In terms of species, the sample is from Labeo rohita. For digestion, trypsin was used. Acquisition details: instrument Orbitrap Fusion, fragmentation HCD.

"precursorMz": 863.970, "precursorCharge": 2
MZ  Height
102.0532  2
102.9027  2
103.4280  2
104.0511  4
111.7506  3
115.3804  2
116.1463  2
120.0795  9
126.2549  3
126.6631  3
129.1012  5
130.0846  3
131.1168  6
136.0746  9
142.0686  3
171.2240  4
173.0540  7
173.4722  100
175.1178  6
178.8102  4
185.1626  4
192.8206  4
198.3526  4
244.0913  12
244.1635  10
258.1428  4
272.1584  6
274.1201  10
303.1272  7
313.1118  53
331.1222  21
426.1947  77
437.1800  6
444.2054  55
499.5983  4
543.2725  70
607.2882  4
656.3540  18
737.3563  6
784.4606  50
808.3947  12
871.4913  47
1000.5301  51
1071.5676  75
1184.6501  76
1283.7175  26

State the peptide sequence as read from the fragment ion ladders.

The 2+ precursor at m/z 863.970 corresponds to a neutral mass of 1725.925 Da.

With water plus a proton (19.018) as the starting point, the y ladder from the C-terminus reads:
y1 175.1178: +156.1000 = R
y? 784.4606: +609.3428 = an unresolved gap
y? 871.4913: +87.0307 = S
y? 1000.5301: +129.0388 = E
y? 1071.5676: +71.0375 = A
y? 1184.6501: +113.0825 = L/I
y? 1283.7175: +99.0674 = V
From the last y ion to the intact peptide (MH+): 443.22 = an unresolved gap

Reading from the N-terminal end, the b series starts at a proton (1.007):
b? 173.0540: +172.0467 = perhaps D + G (order unknown)
b? 244.0913: +71.0373 = A
b? 331.1222: +87.0309 = S
b? 444.2054: +113.0832 = L/I
b? 543.2725: +99.0671 = V
b? 656.3540: +113.0815 = L/I

Together the steps give {172.0467}ASLVLAES{609.3428}R, with each open stretch written as its mass. L = Leu or Ile.

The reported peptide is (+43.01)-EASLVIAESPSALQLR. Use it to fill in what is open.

172.0467 = (+43.01)-E (calculated 172.048)
609.3428 = PSALQL (calculated 609.349)
Whole peptide: calculated 1725.926 Da, measured 1725.925.

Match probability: 90%
Fragment matches:
m/z 102.0532: Imm-E
m/z 173.0540: b1
m/z 175.1178: y1
m/z 244.0913: b2
m/z 272.1584: int(ASL)
m/z 303.1272: a3
m/z 313.1118: b3-H2O
m/z 331.1222: b3
m/z 426.1947: b4-H2O
m/z 444.2054: b4
m/z 543.2725: b5
m/z 656.3540: b6
m/z 784.4606: y7
m/z 871.4913: y8
m/z 1000.5301: y9
m/z 1071.5676: y10
m/z 1184.6501: y11
m/z 1283.7175: y12